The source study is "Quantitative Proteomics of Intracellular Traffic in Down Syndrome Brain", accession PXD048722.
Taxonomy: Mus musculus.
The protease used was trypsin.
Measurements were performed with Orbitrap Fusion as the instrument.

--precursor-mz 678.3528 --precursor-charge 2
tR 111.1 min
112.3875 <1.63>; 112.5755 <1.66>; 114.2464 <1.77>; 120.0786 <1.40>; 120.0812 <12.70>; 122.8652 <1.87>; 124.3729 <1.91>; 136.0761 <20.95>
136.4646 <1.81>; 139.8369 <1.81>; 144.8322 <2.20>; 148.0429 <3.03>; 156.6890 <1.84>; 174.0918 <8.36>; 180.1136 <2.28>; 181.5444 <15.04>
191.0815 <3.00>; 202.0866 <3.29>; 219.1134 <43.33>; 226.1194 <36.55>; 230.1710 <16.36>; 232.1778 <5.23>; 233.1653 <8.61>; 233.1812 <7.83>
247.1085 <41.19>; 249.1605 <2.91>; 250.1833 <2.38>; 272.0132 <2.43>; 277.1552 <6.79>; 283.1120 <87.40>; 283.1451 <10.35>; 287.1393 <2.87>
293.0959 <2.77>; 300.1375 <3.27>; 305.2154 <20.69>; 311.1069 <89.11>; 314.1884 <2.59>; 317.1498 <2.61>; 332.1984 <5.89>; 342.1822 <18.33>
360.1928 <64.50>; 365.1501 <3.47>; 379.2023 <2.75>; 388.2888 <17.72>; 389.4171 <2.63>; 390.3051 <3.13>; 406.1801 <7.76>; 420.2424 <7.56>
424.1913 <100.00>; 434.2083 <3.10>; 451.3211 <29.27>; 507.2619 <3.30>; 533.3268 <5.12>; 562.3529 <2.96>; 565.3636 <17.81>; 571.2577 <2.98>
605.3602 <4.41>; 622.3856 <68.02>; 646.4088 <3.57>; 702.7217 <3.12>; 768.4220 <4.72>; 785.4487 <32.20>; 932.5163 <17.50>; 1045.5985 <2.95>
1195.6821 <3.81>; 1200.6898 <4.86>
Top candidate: M(ox)YLFYGNK(tmtpro)
Estimated confidence: almost certain
Precursor error: -0.4 ppm; Matched intensity: 69%; Cleavages seen: 6 of 7; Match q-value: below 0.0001; Protein match: AP-2 complex subunit alpha-1 (Ap2a1, P17426); Species: Mus musculus; Precursor neutral mass: 1354.691 Da; Residues whose order the peaks leave open: M1-Y2
Assigned peaks: 451.3211 (y1), 565.3636 (y2), 622.3856 (y3), 785.4487 (y4), 932.5163 (y5), 1045.5985 (y6), 311.1069 (b2), 424.1913 (b3), 571.2577 (b4), 605.3602 (y3-NH3), 768.4220 (y4-NH3), 247.1085 (b2-CH4SO), 293.0959 (b2-H2O), 360.1928 (b3-CH4SO), 406.1801 (b3-H2O), 507.2619 (b4-CH4SO), 283.1120 (a2), 249.1605 (int YL-CO), 277.1552 (int YL), 120.0812 (imm(F)), 136.0761 (imm(Y)), 305.2154 (intact tag)